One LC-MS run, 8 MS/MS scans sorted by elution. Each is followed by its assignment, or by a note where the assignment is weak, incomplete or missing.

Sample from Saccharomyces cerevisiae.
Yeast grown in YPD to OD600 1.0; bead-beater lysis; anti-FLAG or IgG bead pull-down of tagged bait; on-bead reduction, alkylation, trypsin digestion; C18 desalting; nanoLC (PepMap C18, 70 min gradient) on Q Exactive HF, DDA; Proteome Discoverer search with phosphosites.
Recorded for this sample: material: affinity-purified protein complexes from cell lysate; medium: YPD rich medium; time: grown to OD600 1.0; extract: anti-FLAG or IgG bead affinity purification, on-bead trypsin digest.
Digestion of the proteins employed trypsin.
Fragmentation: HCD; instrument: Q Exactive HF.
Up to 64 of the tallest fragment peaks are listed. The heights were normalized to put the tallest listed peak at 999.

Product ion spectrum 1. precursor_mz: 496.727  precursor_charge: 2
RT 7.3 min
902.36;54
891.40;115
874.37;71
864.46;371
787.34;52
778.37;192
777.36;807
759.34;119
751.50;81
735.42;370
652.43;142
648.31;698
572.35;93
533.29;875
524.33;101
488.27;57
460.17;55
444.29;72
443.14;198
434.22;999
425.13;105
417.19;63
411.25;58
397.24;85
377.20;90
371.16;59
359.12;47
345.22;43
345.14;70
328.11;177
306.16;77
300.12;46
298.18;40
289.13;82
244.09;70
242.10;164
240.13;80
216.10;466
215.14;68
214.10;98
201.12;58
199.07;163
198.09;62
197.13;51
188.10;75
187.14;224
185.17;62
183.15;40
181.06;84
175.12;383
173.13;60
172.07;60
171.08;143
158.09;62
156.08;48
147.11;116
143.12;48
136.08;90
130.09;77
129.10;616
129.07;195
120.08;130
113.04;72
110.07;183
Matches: {"TNEDVGAMR": "99%"}
Formula: C38H65N13O16S
Monoisotopic mass: 991.4393 Da
Intensity explained: 57%
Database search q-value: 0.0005
Source protein: ATP-dependent RNA helicase eIF4A (TIF1, P10081)
Species: Saccharomyces cerevisiae
Order not fixed by the main ion series: none
Marked peaks: 129.07 [internal-GA]; 158.09 [y1-NH3]; 175.12 [y1]; 188.10 [a2]; 198.09 [b2-H2O]; 199.07 [b2-NH3]; 216.10 [b2]; 244.09 [internal-NE]; 289.13 [y2-NH3]; 306.16 [y2]; 328.11 [b3-NH3]; 345.14 [b3]; 359.12 [internal-NED]; 377.20 [y3]; 417.19 [y4-NH3]; 434.22 [y4]; 443.14 [b4-NH3]; 460.17 [b4]; 533.29 [y5]; 648.31 [y6]; 759.34 [y7-H2O]; 777.36 [y7]; 874.37 [y8-NH3]; 891.40 [y8]

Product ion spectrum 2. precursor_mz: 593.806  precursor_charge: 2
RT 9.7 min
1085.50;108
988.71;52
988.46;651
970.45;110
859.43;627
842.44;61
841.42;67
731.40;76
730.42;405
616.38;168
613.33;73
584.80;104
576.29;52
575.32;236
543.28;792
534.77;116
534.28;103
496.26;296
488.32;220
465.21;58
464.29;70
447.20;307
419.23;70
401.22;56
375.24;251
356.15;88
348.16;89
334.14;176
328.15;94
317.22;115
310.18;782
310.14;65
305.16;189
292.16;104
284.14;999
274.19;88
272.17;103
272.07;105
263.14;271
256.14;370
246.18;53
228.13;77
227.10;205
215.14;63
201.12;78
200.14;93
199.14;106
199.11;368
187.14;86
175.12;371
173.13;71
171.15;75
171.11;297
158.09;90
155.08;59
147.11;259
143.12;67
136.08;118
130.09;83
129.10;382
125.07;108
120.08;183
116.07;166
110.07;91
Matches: {"TPEENQLTVR": "99%"}
Formula: C49H83N15O19
Monoisotopic mass: 1185.5990 Da
Intensity explained: 30%
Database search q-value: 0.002
Source protein: Protein SCP160 (SCP160, P06105)
Species: Saccharomyces cerevisiae
Order not fixed by the main ion series: none
Marked peaks: 158.09 [y1-NH3]; 171.11 [a2]; 175.12 [y1]; 199.11 [b2]; 274.19 [y2]; 310.14 [b3-H2O]; 328.15 [b3]; 356.15 [internal-PEE]; 375.24 [y3]; 488.32 [y4]; 534.28 [y9-H2O 2+]; 534.77 [y9-NH3 2+]; 543.28 [y9 2+]; 584.80 [p-H2O 2+]; 616.38 [y5]; 730.42 [y6]; 842.44 [y7-NH3]

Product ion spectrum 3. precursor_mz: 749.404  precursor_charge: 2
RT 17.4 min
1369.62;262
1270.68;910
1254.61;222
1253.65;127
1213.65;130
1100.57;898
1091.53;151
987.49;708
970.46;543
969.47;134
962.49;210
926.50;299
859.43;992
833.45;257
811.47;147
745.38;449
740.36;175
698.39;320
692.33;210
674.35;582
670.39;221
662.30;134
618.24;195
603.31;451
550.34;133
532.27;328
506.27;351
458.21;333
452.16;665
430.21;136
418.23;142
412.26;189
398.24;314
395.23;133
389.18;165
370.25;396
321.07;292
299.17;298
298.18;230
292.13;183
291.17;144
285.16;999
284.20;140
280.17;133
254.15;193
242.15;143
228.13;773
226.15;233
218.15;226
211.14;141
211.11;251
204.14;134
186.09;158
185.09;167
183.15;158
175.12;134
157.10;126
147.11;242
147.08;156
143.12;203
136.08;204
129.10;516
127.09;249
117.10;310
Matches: {"VQGLLQNAAANAEAK": "99%"}
Formula: C63H108N20O22
Monoisotopic mass: 1496.7947 Da
Intensity explained: 58%
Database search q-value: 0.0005
Order not fixed by the main ion series: V1-Q2, A12-E13
Marked peaks: 129.10 [y1-H2O]; 147.11 [y1]; 186.09 [internal-QG]; 211.11 [b2-NH3]; 218.15 [y2]; 228.13 [b2]; 242.15 [internal-LQ]; 284.20 [internal-GLL]; 285.16 [b3]; 299.17 [internal-QGL]; 370.25 [a4]; 398.24 [b4]; 412.26 [internal-QGLL]; 418.23 [y4]; 430.21 [y9 2+]; 532.27 [y5]; 603.31 [y6]; 674.35 [y7]; 745.38 [y8]; 859.43 [y9]; 969.47 [y10-H2O]; 970.46 [y10-NH3]; 987.49 [y10]; 1100.57 [y11]; 1213.65 [y12]; 1253.65 [y13-NH3]; 1270.68 [y13]

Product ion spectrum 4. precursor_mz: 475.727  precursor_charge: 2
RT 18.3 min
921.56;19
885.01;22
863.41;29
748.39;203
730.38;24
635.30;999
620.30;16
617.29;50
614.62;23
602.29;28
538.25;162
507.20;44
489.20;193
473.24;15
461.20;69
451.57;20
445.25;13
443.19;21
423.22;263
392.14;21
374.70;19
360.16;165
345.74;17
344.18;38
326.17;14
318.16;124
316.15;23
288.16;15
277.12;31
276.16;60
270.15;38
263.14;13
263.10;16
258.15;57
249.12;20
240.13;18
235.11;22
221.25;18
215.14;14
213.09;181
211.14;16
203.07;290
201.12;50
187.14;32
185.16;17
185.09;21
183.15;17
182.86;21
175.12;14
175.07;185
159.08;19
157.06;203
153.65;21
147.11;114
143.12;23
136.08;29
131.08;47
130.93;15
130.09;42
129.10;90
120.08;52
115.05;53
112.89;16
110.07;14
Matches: {"SDLPDFEK": "99%"}
Formula: C42H63N9O16
Monoisotopic mass: 949.4393 Da
Intensity explained: 78%
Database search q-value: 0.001
Source protein: Large ribosomal subunit protein uL10 (RPP0, P05317)
Species: Saccharomyces cerevisiae
Order not fixed by the main ion series: none
Marked peaks: 120.08 [imm F]; 129.10 [y1-H2O]; 130.09 [y1-NH3]; 147.11 [y1]; 175.07 [a2]; 183.15 [internal-LP-CO]; 185.09 [internal-PD-CO]; 203.07 [b2]; 211.14 [internal-LP]; 213.09 [internal-PD]; 235.11 [internal-DF-CO]; 249.12 [internal-FE-CO]; 258.15 [y2-H2O]; 263.10 [internal-DF]; 276.16 [y2]; 277.12 [internal-FE]; 288.16 [a3]; 316.15 [b3]; 318.16 [y5 2+]; 326.17 [internal-DLP]; 360.16 [internal-PDF]; 374.70 [y6 2+]; 392.14 [internal-DFE]; 423.22 [y3]; 473.24 [internal-LPDF]; 489.20 [internal-PDFE]; 538.25 [y4]; 617.29 [y5-H2O]; 635.30 [y5]; 730.38 [y6-H2O]; 748.39 [y6]; 863.41 [y7]

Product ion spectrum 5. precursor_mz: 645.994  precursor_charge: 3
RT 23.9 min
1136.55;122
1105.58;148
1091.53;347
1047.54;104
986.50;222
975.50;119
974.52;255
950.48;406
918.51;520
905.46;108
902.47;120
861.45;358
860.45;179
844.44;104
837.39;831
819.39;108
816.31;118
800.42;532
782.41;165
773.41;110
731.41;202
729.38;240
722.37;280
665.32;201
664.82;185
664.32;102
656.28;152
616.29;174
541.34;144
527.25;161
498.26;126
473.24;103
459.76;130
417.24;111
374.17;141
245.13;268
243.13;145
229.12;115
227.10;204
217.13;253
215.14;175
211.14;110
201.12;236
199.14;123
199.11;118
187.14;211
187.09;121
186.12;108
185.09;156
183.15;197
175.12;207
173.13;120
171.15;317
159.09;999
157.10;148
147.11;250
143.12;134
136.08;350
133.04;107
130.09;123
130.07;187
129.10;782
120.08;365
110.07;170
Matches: {"KAE[+57.0215]ETIAWLDSNTTATK": "10%", "KAEE[+57.0215]TIAWLDSNTTATK": "10%", "K[+57.0215]AEETIAWLDSNTTATK": "10%", "[+57.0215]-KAEETIAWLDSNTTATK": "5%", "something else": "65%"}
Marked peaks for the first candidate: 129.10 [y1-H2O]; 130.09 [y1-NH3]; 147.11 [y1]; 159.09 [imm W]; 185.09 [b3-NH3 2+]; 616.29 [b5]; 722.37 [y7]; 729.38 [b6]; 782.41 [b7-H2O]; 800.42 [b7]; 819.39 [y8-H2O]; 837.39 [y8]; 950.48 [y9]; 986.50 [b8]; 1136.55 [y10]

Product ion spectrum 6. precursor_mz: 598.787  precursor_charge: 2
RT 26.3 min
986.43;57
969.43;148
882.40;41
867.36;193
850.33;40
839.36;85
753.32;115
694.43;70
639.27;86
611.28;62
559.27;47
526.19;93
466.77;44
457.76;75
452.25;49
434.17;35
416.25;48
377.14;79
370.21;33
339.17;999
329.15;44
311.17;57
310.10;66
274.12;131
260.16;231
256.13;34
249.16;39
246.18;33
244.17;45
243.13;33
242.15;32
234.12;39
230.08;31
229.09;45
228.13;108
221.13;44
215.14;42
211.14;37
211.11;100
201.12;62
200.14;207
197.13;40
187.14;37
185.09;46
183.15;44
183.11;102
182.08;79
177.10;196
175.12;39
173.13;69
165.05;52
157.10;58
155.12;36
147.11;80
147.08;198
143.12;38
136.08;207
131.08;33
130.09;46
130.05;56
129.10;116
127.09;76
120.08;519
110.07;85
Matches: {"NLSDQMDFVK": "60%", "something else": "40%"}
Marked peaks: 120.08 [imm F]; 129.10 [y1-H2O]; 130.09 [y1-NH3]; 147.11 [y1]; 200.14 [a2]; 211.11 [b2-NH3]; 228.13 [b2]; 246.18 [y2]; 882.40 [y7]; 969.43 [y8]

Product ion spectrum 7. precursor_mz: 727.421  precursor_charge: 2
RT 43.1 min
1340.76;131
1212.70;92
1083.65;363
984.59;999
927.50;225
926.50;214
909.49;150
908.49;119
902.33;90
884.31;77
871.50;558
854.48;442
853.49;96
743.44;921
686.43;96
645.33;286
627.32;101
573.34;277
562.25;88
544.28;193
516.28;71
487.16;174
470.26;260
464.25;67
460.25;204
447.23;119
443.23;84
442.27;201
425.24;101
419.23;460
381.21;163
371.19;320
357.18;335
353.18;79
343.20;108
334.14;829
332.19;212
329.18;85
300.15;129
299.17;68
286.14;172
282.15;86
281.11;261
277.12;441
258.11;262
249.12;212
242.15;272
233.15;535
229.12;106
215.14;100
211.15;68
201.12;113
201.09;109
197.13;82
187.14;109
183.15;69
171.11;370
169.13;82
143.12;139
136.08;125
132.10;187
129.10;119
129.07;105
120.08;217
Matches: {"IGAEVLQGLLQGGAK": "99%"}
Formula: C64H112N18O20
Monoisotopic mass: 1452.8300 Da
Intensity explained: 54%
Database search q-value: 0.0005
Source protein: Fatty acid synthase subunit alpha (FAS2, P19097)
Species: Saccharomyces cerevisiae
Order not fixed by the main ion series: G12-K15
Marked peaks: 129.07 [internal-GA]; 129.10 [y1-H2O]; 143.12 [a2]; 171.11 [b2]; 201.09 [internal-AE]; 201.12 [y2-NH3]; 229.12 [internal-EV]; 242.15 [b3]; 258.11 [internal-GAE]; 282.15 [internal-AEV-H2O]; 299.17 [internal-LQG]; 300.15 [internal-AEV]; 332.19 [y4]; 343.20 [a4]; 357.18 [internal-GAEV]; 371.19 [b4]; 442.27 [a5]; 443.23 [y5-NH3]; 460.25 [y5]; 470.26 [b5]; 573.34 [y6]; 686.43 [y7]; 743.44 [y8]; 854.48 [y9-NH3]; 871.50 [y9]; 984.59 [y10]; 1083.65 [y11]; 1212.70 [y12]; 1340.76 [y14]

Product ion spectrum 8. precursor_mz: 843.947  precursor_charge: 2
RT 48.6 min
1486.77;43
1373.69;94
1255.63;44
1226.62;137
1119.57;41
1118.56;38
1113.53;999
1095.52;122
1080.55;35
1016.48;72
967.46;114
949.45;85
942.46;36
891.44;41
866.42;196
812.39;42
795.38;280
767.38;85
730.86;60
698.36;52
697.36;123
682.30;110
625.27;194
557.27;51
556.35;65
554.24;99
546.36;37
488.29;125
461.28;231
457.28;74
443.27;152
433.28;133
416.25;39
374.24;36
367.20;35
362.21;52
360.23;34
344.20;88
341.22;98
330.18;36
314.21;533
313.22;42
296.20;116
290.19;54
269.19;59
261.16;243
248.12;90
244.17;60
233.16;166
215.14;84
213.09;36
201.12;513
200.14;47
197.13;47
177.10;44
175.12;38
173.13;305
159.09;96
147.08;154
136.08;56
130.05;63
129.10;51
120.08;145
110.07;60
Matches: {"TVLFLPGFDHAGIATQ": "99%"}
Formula: C79H119N19O22
Monoisotopic mass: 1685.8777 Da
Intensity explained: 67%
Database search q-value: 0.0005
Source protein: Valine--tRNA ligase, mitochondrial (VAS1, P07806)
Species: Saccharomyces cerevisiae
Order not fixed by the main ion series: T1-V2, G7-F8, H10-A14
Marked peaks: 110.07 [imm H]; 120.08 [imm F]; 130.05 [y1-NH3]; 147.08 [y1]; 173.13 [a2]; 201.12 [b2]; 233.16 [internal-LF-CO]; 248.12 [y2]; 261.16 [internal-LF]; 296.20 [b3-H2O]; 314.21 [b3]; 360.23 [internal-VLF]; 374.24 [internal-LFL]; 433.28 [a4]; 443.27 [b4-H2O]; 461.28 [b4]; 554.24 [internal-PGFDH]; 556.35 [b5-H2O]; 557.27 [y11 2+]; 625.27 [internal-PGFDHA]; 697.36 [y7]; 812.39 [y8]; 1016.48 [y10]; 1095.52 [y11-H2O]; 1113.53 [y11]; 1226.62 [y12]; 1373.69 [y13]; 1486.77 [y14]